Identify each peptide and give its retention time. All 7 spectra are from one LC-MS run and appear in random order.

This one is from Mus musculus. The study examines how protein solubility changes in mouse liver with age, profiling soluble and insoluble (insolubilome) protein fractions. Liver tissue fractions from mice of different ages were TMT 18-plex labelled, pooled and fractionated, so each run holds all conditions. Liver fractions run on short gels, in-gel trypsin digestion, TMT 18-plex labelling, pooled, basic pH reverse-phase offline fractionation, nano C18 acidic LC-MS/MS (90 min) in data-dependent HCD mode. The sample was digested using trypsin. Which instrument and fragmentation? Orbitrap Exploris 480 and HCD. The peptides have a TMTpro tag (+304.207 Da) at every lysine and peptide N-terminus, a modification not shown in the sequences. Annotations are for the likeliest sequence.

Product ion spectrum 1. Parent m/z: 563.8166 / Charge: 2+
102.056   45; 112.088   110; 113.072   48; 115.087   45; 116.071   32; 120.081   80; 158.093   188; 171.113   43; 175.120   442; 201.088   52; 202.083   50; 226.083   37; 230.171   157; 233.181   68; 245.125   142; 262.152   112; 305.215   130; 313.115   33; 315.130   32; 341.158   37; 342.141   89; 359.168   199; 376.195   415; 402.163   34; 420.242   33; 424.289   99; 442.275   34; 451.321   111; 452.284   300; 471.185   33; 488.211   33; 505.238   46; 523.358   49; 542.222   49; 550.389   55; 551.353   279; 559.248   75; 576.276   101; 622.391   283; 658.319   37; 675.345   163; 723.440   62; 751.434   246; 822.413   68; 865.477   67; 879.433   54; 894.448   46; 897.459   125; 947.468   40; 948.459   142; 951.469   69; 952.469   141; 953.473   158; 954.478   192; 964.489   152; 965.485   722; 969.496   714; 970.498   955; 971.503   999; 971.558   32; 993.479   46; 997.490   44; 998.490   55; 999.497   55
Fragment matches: 175.120: y1 | 262.152: y2 | 376.195: y3 | 505.238: y4 | 576.276: y5 | 675.345: y6 | 452.284: b1 | 551.353: b2 | 622.391: b3 | 751.434: b4 | 865.477: b5 | 158.093: y1-NH3 | 245.125: y2-NH3 | 359.168: y3-NH3 | 488.211: y4-NH3 | 559.248: y5-NH3 | 658.319: y6-NH3 | 424.289: a1 | 523.358: a2 | 723.440: a4 | 315.130: internal AEN | 402.163: internal AENS | 102.056: Imm-E | 112.088: Imm-R-NH3 | 120.081: Imm-F | 305.215: whole tag
First choice: FVAENSR
ID confidence: near certain, 99%
Recorded at 19.3 min

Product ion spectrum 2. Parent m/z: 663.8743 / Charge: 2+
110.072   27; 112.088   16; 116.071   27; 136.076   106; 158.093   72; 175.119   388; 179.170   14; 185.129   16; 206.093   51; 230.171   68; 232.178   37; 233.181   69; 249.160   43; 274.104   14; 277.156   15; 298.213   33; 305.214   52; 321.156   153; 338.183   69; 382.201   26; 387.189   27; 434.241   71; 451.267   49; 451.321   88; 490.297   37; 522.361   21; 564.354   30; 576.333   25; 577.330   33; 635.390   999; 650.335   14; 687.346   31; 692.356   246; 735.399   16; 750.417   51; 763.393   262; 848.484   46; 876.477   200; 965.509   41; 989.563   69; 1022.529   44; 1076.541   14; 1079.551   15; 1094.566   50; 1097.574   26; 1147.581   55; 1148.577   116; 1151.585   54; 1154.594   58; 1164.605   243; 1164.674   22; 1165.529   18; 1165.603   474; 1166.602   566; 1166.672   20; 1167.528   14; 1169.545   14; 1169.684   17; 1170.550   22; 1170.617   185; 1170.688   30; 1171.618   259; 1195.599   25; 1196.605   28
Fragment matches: 175.119: y1 | 338.183: y2 | 451.267: y3 | 564.354: y4 | 635.390: y5 | 750.417: y6 | 965.509: y9 | 490.297: b3 | 577.330: b4 | 692.356: b5 | 763.393: b6 | 876.477: b7 | 989.563: b8 | 158.093: y1-NH3 | 321.156: y2-NH3 | 434.241: y3-NH3 | 735.399: a6 | 848.484: a7 | 185.129: internal AL | 249.160: internal LY-CO | 274.104: internal ASD | 277.156: internal LY | 298.213: internal ALL | 387.189: internal SDAL | 112.088: Imm-R-NH3 | 136.076: Imm-Y | 305.214: whole tag
First choice: GGASDALLYR
ID confidence: near certain, 99%
Recorded at 91.6 min

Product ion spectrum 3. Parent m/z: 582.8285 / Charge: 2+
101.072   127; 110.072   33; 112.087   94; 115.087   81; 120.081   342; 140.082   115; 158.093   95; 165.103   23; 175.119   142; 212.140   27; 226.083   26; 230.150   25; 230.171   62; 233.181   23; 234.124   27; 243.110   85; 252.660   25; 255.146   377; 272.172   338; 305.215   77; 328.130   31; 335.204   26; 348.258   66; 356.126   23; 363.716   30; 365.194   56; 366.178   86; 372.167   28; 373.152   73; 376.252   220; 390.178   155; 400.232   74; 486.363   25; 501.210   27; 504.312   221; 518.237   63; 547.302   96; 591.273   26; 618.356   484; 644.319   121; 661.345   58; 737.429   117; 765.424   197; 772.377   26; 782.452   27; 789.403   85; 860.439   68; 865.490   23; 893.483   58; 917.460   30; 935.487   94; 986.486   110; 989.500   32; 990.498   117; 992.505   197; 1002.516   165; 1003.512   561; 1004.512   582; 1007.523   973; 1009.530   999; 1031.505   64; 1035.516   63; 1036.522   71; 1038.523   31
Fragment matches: 175.119: y1 | 272.172: y2 | 400.232: y3 | 547.302: y4 | 661.345: y5 | 789.403: y6 | 376.252: b1 | 504.312: b2 | 618.356: b3 | 765.424: b4 | 893.483: b5 | 158.093: y1-NH3 | 255.146: y2-NH3 | 644.319: y5-NH3 | 772.377: y6-NH3 | 348.258: a1 | 737.429: a4 | 865.490: a5 | 390.178: internal QNF | 518.237: internal QNFQ | 101.072: Imm-Q | 112.087: Imm-R-NH3 | 120.081: Imm-F | 305.215: whole tag
First choice: AQNFQPR
ID confidence: near certain, 99%
Recorded at 15.4 min

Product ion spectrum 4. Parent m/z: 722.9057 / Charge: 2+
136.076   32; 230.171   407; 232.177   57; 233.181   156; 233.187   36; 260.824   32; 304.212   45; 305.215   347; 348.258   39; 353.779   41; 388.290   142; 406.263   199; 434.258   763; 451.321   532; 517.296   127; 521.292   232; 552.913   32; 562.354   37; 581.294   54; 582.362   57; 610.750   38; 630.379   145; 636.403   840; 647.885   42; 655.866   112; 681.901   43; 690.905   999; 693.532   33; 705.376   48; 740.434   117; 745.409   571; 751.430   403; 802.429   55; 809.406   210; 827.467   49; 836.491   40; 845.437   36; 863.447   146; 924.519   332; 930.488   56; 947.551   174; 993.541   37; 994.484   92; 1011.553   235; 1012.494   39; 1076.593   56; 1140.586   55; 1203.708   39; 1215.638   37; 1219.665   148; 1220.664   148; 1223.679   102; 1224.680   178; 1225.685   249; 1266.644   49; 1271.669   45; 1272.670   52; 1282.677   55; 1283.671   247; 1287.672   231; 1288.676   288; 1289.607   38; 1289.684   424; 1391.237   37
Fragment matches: 451.321: y1 | 582.362: y2 | 740.434: y4 | 827.467: y5 | 924.519: y6 | 1011.553: y7 | 434.258: b1 | 521.292: b2 | 705.376: b4 | 863.447: b6 | 994.484: b7 | 993.541: y7-H2O | 845.437: b6-H2O | 406.263: a1 | 305.215: whole tag
First choice: ESPSGTMK
ID confidence: near certain, 99%
Recorded at 67.4 min

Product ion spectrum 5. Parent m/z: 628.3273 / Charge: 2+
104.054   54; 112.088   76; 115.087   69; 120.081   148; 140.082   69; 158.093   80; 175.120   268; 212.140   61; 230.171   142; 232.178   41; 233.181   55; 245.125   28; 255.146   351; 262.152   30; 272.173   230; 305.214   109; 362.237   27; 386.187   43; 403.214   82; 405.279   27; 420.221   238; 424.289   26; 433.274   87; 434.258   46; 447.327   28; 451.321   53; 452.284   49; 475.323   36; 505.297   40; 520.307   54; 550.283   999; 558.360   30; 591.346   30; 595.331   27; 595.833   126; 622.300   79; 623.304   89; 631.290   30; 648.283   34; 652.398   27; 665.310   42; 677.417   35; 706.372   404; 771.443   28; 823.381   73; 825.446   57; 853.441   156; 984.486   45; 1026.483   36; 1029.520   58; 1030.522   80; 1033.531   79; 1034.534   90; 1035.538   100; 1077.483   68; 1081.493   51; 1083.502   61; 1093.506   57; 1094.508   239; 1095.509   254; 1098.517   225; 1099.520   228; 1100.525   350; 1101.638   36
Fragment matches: 175.120: y1 | 272.173: y2 | 403.214: y3 | 550.283: y4 | 665.310: y5 | 823.381: y7 | 433.274: b1 | 520.307: b2 | 591.346: b3 | 706.372: b4 | 853.441: b5 | 984.486: b6 | 158.093: y1-NH3 | 255.146: y2-NH3 | 386.187: y3-NH3 | 648.283: y5-NH3 | 405.279: a1 | 825.446: a5 | 104.054: Imm-M | 112.088: Imm-R-NH3 | 120.081: Imm-F | 305.214: whole tag
First choice: QSADFMPR
ID confidence: near certain, 99%
Recorded at 30.6 min

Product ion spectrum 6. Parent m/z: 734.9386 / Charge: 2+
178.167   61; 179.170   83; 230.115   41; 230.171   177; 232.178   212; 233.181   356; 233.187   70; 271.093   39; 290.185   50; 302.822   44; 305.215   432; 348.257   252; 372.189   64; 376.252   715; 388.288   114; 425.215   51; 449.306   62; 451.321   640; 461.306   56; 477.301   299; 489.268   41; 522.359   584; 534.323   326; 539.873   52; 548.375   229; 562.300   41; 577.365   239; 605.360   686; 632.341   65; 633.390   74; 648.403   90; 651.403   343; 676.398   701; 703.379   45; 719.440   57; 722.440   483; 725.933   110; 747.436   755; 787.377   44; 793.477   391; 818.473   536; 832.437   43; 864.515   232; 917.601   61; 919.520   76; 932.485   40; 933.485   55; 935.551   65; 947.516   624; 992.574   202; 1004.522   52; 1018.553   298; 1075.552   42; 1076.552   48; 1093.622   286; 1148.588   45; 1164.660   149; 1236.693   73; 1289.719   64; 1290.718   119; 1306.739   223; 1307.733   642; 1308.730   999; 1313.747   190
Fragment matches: 451.321: y1 | 522.359: y2 | 651.403: y3 | 722.440: y4 | 793.477: y5 | 864.515: y6 | 935.551: y7 | 992.574: y8 | 1093.622: y9 | 376.252: b1 | 477.301: b2 | 534.323: b3 | 605.360: b4 | 676.398: b5 | 747.436: b6 | 818.473: b7 | 947.516: b8 | 1018.553: b9 | 633.390: y3-H2O | 348.257: a1 | 449.306: a2 | 577.365: a4 | 648.403: a5 | 719.440: a6 | 919.520: a8 | 725.933: prec-H2O²⁺ | 230.115: internal TGA | 305.215: whole tag
First choice: ATGAAAAEAK
ID confidence: near certain, 99%
Recorded at 19.5 min

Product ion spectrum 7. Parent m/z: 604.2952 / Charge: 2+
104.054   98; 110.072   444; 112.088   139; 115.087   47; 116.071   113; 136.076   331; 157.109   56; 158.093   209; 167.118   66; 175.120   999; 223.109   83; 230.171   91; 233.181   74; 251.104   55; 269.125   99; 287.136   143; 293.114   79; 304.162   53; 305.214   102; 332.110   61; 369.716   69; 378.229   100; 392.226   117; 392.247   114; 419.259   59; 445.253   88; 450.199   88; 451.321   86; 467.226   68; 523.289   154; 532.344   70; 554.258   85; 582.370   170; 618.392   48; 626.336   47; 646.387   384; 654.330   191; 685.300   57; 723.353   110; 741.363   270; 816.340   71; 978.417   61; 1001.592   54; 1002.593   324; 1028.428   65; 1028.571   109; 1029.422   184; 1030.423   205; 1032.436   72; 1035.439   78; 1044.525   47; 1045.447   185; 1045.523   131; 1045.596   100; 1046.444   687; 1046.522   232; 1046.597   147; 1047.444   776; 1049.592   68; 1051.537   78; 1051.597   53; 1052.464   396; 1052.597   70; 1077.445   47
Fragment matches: 175.120: y1 | 304.162: y2 | 467.226: y3 | 554.258: y4 | 685.300: y5 | 816.340: y6 | 392.247: b1 | 523.289: b2 | 654.330: b3 | 741.363: b4 | 157.109: y1-H2O | 158.093: y1-NH3 | 287.136: y2-NH3 | 450.199: y3-NH3 | 723.353: b4-H2O | 626.336: a3 | 104.054: Imm-M | 112.088: Imm-R-NH3 | 136.076: Imm-Y | 305.214: whole tag
First choice: SMMSYER
ID confidence: near certain, 99%
Recorded at 22.1 min